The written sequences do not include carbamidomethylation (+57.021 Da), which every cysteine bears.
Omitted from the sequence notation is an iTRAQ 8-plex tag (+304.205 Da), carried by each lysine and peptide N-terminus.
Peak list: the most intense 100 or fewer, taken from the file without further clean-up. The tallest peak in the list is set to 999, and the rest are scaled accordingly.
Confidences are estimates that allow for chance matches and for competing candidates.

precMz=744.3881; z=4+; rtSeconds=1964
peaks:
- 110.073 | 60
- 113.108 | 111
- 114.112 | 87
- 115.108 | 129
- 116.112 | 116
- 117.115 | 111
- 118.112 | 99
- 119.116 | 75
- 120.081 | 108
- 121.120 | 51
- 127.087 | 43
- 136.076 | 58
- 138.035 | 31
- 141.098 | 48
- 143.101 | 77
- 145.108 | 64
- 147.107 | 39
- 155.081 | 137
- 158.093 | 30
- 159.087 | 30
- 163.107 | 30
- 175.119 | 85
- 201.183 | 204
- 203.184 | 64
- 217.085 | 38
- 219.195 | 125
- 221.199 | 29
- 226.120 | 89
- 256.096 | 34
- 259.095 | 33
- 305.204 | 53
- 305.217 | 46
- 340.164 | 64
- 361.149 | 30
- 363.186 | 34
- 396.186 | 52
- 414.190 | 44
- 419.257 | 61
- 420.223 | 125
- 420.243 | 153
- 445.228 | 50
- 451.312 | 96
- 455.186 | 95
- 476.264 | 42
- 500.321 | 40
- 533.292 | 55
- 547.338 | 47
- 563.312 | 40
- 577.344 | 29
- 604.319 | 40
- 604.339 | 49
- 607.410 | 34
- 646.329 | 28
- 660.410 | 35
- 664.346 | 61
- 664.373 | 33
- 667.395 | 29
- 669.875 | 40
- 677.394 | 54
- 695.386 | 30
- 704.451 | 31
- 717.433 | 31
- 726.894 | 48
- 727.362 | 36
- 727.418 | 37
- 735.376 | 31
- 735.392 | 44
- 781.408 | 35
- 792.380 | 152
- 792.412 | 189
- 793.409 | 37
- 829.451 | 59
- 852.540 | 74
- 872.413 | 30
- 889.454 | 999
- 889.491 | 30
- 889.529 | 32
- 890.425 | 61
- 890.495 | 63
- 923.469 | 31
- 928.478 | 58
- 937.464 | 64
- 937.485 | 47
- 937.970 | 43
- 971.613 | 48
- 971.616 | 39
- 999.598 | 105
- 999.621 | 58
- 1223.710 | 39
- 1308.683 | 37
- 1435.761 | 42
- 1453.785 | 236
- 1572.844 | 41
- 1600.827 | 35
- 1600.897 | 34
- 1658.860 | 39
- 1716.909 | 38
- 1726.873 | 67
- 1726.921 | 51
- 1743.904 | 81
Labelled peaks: y1+ +R = 175.119; y3+ +GM = 363.186; y4+ +I = 476.264; y6+ +TS = 664.346; y7+ +A = 735.376; y8+ +G = 792.412; y9+ +P = 889.454; y9++ = 445.228; b1+ +D = 420.243; b2+ +K = 852.540; b3+ +F = 999.598; b5++ +PG = 577.344; b7++ +AN = 669.875; b8+ +D = 1453.785; b9+ +F = 1600.827; b10++ +G = 829.451; b12++ +SE = 937.485; y1-NH3+ = 158.093; y6-H2O+ = 646.329; y9-NH3+ = 872.413; b6-NH3++ = 604.339; b8-H2O+ = 1435.761; b11-H2O+ = 1726.921; b12-H2O++ = 928.478; a3+ = 971.613; internal PG-CO = 127.087; internal PG = 155.081; internal PGA = 226.120; internal PGAND = 455.186; reporter = 113.108; reporter = 114.112; reporter = 115.108; reporter = 116.112; reporter = 117.115; reporter = 118.112; reporter = 119.116; reporter = 121.120; y8+ iso1 = 793.409
Putative IDs:
- DKFPGANDFGSEVIPGATSIGMR (99%)
Explained intensity: 54%; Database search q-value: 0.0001; Neutral mass: 2973.523 Da; Order taken from the database: P4-G5, A6-N7, S11-E12, V13-I14, T18-S19, G21-M22

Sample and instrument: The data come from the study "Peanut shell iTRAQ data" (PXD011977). The sample was sourced from Arachis hypogaea. Conditions of this sample: run type: fraction series; material: shell; extract: high-pH reversed-phase peptide fraction; itraq channels: mixed treatment conditions. The digestion used trypsin. What were the spectra measured on? TripleTOF 5600.